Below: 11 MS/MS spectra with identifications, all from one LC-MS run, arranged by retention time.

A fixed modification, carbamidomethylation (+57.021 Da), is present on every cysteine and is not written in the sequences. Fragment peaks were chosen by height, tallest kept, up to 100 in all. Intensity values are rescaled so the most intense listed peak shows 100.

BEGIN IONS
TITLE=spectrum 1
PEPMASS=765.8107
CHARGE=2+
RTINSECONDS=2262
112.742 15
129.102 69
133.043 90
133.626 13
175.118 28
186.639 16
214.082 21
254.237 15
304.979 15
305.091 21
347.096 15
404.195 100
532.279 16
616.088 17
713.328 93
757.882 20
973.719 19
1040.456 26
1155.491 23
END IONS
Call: SGCADACYNKPCK
How sure: 90%
Modified residues: only the fixed ones
Chemical formula: C60H95N19O22S3
Monoisotopic mass: 1529.6061 Da
Intensity explained: 52%
Bond coverage: 4 of 12
Peak assignments:
m/z 129.102: y1-H2O
m/z 133.043: imm. C(cam)
m/z 305.091: b3
m/z 404.195: y3
m/z 1040.456: y8
m/z 1155.491: y9

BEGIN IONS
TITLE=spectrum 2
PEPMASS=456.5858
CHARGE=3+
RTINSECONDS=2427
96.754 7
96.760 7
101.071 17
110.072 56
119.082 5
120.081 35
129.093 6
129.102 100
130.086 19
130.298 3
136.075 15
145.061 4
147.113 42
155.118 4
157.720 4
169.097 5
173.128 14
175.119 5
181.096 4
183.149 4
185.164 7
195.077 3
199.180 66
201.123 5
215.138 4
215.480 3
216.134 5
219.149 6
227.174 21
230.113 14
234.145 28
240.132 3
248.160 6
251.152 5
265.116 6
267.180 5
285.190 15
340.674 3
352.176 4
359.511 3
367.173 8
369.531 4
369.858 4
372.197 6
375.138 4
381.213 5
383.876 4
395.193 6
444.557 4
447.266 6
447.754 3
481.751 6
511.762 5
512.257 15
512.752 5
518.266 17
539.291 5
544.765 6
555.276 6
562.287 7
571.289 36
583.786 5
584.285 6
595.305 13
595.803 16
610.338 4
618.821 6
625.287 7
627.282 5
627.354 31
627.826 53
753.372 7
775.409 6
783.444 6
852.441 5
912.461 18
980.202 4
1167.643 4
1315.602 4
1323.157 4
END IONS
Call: ILTQHKEHFSK
How sure: 99%
Modified residues: none
Chemical formula: C62H98N18O17
Monoisotopic mass: 1366.7357 Da
Intensity explained: 63%
Bond coverage: 8 of 10
Peak assignments:
m/z 101.071: imm. Q
m/z 110.072: imm. H
m/z 120.081: imm. F
m/z 129.102: y1-H2O
m/z 130.086: y1-NH3
m/z 147.113: y1
m/z 199.180: a2
m/z 215.138: internal LT
m/z 216.134: y2-H2O
m/z 227.174: b2
m/z 230.113: internal TQ
m/z 234.145: y2
m/z 367.173: internal TQH
m/z 381.213: y3
m/z 511.762: y8-H2O^2
m/z 512.257: y8-NH3^2
m/z 518.266: y4
m/z 562.287: y9-H2O^2
m/z 571.289: y9^2
m/z 618.821: y10-H2O^2
m/z 627.826: y10^2
m/z 775.409: y6
m/z 912.461: y7

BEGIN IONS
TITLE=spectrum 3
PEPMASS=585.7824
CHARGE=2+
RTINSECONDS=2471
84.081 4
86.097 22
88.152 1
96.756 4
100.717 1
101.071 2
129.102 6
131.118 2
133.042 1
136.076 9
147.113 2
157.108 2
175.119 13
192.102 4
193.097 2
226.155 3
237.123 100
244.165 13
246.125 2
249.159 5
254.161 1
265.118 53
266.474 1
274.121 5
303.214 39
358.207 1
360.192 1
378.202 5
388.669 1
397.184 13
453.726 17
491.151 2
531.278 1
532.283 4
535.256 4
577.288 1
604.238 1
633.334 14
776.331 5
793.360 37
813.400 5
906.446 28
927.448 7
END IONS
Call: TYICTNDKR
How sure: 99%
Modified residues: only the fixed ones
Chemical formula: C48H79N15O17S
Monoisotopic mass: 1169.5499 Da
Intensity explained: 85%
Bond coverage: 7 of 8
Peak assignments:
m/z 84.081: imm. K-NH3
m/z 86.097: imm. L/I
m/z 133.042: imm. C(cam)
m/z 136.076: imm. Y
m/z 157.108: y1-H2O
m/z 175.119: y1
m/z 237.123: a2
m/z 246.125: internal IC-CO
m/z 265.118: b2
m/z 274.121: internal IC
m/z 303.214: y2
m/z 360.192: b3-H2O
m/z 378.202: b3
m/z 388.669: y6-NH3^2
m/z 397.184: y6^2
m/z 453.726: y7^2
m/z 491.151: internal CTND
m/z 532.283: y4
m/z 535.256: y8^2
m/z 633.334: y5
m/z 776.331: y6-NH3
m/z 793.360: y6
m/z 906.446: y7

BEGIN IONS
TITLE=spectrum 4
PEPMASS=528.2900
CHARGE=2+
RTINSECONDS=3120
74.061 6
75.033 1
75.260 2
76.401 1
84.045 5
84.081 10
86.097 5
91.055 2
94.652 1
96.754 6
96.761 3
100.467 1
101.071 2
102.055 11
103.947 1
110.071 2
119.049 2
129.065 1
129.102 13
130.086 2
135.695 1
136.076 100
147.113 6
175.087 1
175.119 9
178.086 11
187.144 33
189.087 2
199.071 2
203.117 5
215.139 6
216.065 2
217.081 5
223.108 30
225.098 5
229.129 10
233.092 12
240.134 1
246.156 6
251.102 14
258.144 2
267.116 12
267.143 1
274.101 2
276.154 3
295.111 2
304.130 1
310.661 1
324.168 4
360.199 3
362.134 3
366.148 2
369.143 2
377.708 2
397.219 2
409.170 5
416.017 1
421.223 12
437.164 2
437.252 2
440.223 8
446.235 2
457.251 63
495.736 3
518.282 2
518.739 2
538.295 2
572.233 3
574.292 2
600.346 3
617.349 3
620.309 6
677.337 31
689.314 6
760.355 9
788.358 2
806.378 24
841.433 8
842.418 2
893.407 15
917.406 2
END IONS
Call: TISHVIEEK
How sure: 99%
Modified residues: none
Chemical formula: C46H78N12O16
Monoisotopic mass: 1054.5659 Da
Intensity explained: 22%
Bond coverage: 6 of 8
Peak assignments:
m/z 74.061: a1
m/z 84.045: imm. E-H2O
m/z 84.081: imm. K-NH3
m/z 86.097: imm. L/I
m/z 102.055: imm. E
m/z 110.071: imm. H
m/z 129.102: y1-H2O
m/z 130.086: y1-NH3
m/z 147.113: y1
m/z 187.144: a2
m/z 215.139: b2
m/z 258.144: y2-H2O
m/z 276.154: y2
m/z 377.708: y6^2
m/z 421.223: y7^2
m/z 446.235: b8-H2O^2
m/z 518.282: y4
m/z 538.295: b5
m/z 617.349: y5
m/z 841.433: y7
Apparently also in the isolation window: YSEGYPGQR [z=2] - y1 175.119, b2 251.102, y3 360.199, b4 437.164, y4 457.251, y5 620.309, y6 677.337, y7 806.378, y8 893.407

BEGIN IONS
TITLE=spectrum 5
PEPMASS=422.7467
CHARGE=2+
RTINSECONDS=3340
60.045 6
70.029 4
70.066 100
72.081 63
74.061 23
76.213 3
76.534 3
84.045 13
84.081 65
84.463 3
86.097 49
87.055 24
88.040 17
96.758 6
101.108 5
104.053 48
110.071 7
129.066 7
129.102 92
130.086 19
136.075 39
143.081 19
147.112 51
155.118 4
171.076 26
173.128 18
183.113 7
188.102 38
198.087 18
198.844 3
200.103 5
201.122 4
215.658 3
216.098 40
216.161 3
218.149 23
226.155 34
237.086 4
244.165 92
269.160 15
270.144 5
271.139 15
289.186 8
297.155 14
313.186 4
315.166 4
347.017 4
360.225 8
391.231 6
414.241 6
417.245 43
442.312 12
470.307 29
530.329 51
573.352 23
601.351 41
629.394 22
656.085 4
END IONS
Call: NTVLGAAAK
How sure: 99%
Modified residues: none
Chemical formula: C36H65N11O12
Monoisotopic mass: 843.4814 Da
Intensity explained: 53%
Bond coverage: 7 of 8
Peak assignments:
m/z 72.081: imm. V
m/z 74.061: imm. T
m/z 84.081: imm. K-NH3
m/z 86.097: imm. L/I
m/z 87.055: a1
m/z 101.108: imm. K
m/z 129.102: y1-H2O
m/z 130.086: y1-NH3
m/z 147.112: y1
m/z 188.102: a2
m/z 198.087: b2-H2O
m/z 200.103: internal GAA
m/z 201.122: y2-NH3
m/z 216.098: b2
m/z 218.149: y2
m/z 271.139: internal GAAA
m/z 289.186: y3
m/z 297.155: b3-H2O
m/z 313.186: internal LGAA
m/z 315.166: b3
m/z 360.225: y4
m/z 417.245: y5
m/z 530.329: y6
m/z 629.394: y7

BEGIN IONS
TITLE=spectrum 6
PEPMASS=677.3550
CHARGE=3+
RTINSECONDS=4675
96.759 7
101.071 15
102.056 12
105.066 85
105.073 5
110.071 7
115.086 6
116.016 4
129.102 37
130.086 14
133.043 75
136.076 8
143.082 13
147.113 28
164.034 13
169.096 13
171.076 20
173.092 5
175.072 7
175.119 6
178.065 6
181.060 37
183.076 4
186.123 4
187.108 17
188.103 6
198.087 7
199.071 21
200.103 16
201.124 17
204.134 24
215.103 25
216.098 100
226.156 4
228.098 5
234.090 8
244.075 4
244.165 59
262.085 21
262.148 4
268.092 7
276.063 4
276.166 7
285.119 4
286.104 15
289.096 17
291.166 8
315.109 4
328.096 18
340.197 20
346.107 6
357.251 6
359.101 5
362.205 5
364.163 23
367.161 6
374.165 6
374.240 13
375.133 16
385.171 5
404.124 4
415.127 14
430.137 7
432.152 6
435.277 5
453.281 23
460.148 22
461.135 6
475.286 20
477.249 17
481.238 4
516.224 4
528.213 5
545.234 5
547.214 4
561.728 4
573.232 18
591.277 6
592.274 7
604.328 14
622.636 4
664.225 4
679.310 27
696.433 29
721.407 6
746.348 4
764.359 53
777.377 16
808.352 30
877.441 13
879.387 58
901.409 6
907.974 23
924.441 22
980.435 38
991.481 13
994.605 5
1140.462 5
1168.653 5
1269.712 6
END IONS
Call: SQSSAQATTSSAQVPNKLPK
How sure: 90%
Modified residues: none
Chemical formula: C84H144N26O32
Monoisotopic mass: 2029.0440 Da
Intensity explained: 29%
Bond coverage: 9 of 19
Peak assignments:
m/z 101.071: imm. Q
m/z 129.102: y1-H2O
m/z 130.086: y1-NH3
m/z 147.113: y1
m/z 188.103: a2
m/z 198.087: b2-H2O
m/z 199.071: b2-NH3
m/z 216.098: b2
m/z 226.156: y2-H2O
m/z 244.165: y2
m/z 285.119: b3-H2O
m/z 286.104: b3-NH3
m/z 340.197: internal PNK
m/z 357.251: y3
m/z 374.165: internal QSSA
m/z 453.281: internal PNKL
m/z 696.433: y6
m/z 721.407: y14^2
m/z 907.974: y18^2
m/z 994.605: y9
m/z 1168.653: y11
m/z 1269.712: y12
Apparently also in the isolation window: VDCTAESDLCGK [z=2] - y2 204.134, b2 215.103, y3 364.163, b3 375.133, y4 477.249, b5 547.214, y5 592.274, y6 679.310, y7 808.352, y8 879.387, y9 980.435, y10 1140.462

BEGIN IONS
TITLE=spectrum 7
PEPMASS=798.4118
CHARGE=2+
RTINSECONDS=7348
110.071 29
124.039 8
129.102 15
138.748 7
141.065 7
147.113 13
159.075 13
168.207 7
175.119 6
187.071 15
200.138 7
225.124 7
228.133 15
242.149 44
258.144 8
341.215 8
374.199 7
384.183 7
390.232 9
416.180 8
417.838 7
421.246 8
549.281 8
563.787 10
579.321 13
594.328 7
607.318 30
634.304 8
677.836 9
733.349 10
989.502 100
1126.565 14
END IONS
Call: LQVEHPITECITR
How sure: 99%
Modified residues: only the fixed ones
Chemical formula: C68H114N20O22S
Monoisotopic mass: 1594.8137 Da
Intensity explained: 67%
Bond coverage: 6 of 12
Peak assignments:
m/z 110.071: imm. H
m/z 175.119: y1
m/z 200.138: internal QV-CO
m/z 225.124: b2-NH3
m/z 228.133: internal QV
m/z 242.149: b2
m/z 341.215: b3
m/z 549.281: y4
m/z 563.787: y9^2
m/z 579.321: a5
m/z 607.318: b5
m/z 677.836: y11^2
m/z 733.349: y12-NH3^2
m/z 989.502: y8
m/z 1126.565: y9

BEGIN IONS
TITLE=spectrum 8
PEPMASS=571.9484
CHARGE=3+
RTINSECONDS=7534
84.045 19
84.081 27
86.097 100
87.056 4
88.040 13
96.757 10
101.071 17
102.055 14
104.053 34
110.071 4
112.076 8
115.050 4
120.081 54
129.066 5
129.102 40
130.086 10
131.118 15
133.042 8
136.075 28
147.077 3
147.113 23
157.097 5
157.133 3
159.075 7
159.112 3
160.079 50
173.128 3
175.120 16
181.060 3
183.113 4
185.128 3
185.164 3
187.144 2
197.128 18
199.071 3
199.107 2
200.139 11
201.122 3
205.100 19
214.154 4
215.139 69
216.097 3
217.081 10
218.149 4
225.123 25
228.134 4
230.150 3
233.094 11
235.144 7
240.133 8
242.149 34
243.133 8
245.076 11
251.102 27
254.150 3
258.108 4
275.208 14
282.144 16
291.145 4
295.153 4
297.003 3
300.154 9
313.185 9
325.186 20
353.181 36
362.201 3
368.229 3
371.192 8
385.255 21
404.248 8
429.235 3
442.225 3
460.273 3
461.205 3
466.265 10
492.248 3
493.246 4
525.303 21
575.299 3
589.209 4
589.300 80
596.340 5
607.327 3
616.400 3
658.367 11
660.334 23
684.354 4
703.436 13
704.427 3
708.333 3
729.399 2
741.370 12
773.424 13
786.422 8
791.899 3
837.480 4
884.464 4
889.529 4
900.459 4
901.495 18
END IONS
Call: MTGGGFGGCSVSLVEKK
How sure: 99%
Modified residues: only the fixed ones
Chemical formula: C72H120N20O24S2
Monoisotopic mass: 1712.8226 Da
Intensity explained: 34%
Bond coverage: 9 of 16
Peak assignments:
m/z 84.045: imm. E-H2O
m/z 84.081: imm. K-NH3
m/z 86.097: imm. L/I
m/z 102.055: imm. E
m/z 104.053: imm. M
m/z 120.081: imm. F
m/z 129.102: y1-H2O
m/z 130.086: y1-NH3
m/z 133.042: imm. C(cam)
m/z 147.113: y1
m/z 205.100: a2
m/z 216.097: internal TGG
m/z 233.094: b2
m/z 275.208: y2
m/z 404.248: y3
m/z 429.235: internal SLVE
m/z 616.400: y5
m/z 684.354: y13^2
m/z 703.436: y6
m/z 741.370: y15^2
m/z 791.899: y16^2
m/z 889.529: y8
Apparently also in the isolation window: EIGALAPPTM[Oxidation]K [z=2] - b2 243.133, b3 300.154, b4 371.192, y4 492.248, y5 589.300, y6 660.334, y7 773.424

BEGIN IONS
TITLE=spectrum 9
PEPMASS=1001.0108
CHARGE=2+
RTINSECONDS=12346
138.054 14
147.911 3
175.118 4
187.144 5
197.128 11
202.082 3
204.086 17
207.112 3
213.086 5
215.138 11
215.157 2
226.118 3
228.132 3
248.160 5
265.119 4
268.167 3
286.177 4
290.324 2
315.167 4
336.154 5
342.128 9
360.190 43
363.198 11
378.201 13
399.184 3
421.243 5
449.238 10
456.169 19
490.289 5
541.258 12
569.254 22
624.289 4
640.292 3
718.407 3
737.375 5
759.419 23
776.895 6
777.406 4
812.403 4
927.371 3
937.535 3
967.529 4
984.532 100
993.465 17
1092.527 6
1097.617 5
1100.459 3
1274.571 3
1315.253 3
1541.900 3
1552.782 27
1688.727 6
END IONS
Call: ITYAPDENIPQPTAEITK
How sure: 90%
Modified residues: none
Chemical formula: C89H141N21O31
Monoisotopic mass: 2000.0102 Da
Intensity explained: 69%
Bond coverage: 8 of 17
Peak assignments:
m/z 187.144: a2
m/z 197.128: b2-H2O
m/z 213.086: internal PD
m/z 215.138: b2
m/z 226.118: internal PQ
m/z 228.132: internal NI
m/z 248.160: y2
m/z 265.119: internal TY
m/z 336.154: internal TYA
m/z 342.128: internal PDE
m/z 360.190: b3-H2O
m/z 378.201: b3
m/z 399.184: internal PTAE
m/z 421.243: a4
m/z 449.238: b4
m/z 456.169: internal PDEN
m/z 490.289: y4
m/z 569.254: internal PDENI
m/z 759.419: y7
m/z 776.895: y14^2
m/z 984.532: y9
m/z 1097.617: y10
m/z 1552.782: y14
Apparently also in the isolation window: NSIGTDCYVCDEIITSR [z=2] - y1 175.118, b2 202.082, b3 315.167, y3 363.198, y6 718.407, y8 993.465, y9 1092.527, y14 1688.727

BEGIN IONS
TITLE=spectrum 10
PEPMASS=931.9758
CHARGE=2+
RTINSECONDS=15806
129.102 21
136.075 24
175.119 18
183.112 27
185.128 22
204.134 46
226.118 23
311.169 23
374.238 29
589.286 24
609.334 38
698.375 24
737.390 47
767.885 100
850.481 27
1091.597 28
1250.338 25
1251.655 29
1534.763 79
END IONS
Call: LSQPDACQLLQYGLTR
How sure: 90%
Modified residues: only the fixed ones
Chemical formula: C80H131N23O26S
Monoisotopic mass: 1861.9356 Da
Intensity explained: 67%
Bond coverage: 6 of 15
Peak assignments:
m/z 136.075: imm. Y
m/z 175.119: y1
m/z 183.112: b2-H2O
m/z 226.118: internal QP
m/z 311.169: b3-H2O
m/z 609.334: y5
m/z 737.390: y6
m/z 767.885: y13^2
m/z 850.481: y7
m/z 1251.655: y10
m/z 1534.763: y13

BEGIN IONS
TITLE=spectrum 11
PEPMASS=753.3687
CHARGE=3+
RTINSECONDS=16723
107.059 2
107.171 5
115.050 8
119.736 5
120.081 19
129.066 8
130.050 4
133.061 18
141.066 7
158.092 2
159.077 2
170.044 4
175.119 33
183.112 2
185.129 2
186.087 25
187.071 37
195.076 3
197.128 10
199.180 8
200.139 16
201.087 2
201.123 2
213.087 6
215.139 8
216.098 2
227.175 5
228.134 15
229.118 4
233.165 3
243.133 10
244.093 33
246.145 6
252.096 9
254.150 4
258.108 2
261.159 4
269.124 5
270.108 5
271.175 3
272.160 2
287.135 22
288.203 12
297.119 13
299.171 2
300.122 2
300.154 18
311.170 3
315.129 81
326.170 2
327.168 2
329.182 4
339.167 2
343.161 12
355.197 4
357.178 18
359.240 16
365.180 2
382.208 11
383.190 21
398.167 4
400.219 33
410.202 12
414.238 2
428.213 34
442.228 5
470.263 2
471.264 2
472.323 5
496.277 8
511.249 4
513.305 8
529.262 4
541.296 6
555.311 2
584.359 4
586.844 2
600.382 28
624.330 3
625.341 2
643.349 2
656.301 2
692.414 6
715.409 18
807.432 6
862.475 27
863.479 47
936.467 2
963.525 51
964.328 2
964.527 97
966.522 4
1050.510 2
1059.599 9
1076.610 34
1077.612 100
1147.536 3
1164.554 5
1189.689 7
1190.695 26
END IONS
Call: NNQDIAPDIINNEDGTFLVR
How sure: 85%
Alternatives: other (15%)
Modified residues: none
Chemical formula: C96H152N28O35
Monoisotopic mass: 2257.0975 Da
Intensity explained: 7%
Bond coverage: 7 of 19
Peak assignments:
m/z 120.081: imm. F
m/z 158.092: y1-NH3
m/z 175.119: y1
m/z 656.301: b6
m/z 692.414: y6
m/z 807.432: y7
m/z 936.467: y8
m/z 1050.510: y9
m/z 1147.536: y10-NH3
m/z 1164.554: y10
Apparently also in the isolation window: AGGEILTFDQLALR [z=2] - b2 129.066, b3 186.087, y2 288.203, b4 315.129, y3 359.240, b5 428.213, y4 472.323, b6 541.296, y5 600.382, y6 715.409, y7 862.475, y8 963.525, y9 1076.610, y10 1189.689

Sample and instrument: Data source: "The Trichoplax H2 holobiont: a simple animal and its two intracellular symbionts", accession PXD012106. In terms of species, the sample is from Trichoplax sp. H2. Sample conditions: material: whole animals. Enzyme used for proteolysis: trypsin. For these measurements the instrument was Q Exactive and fragmentation was done by HCD.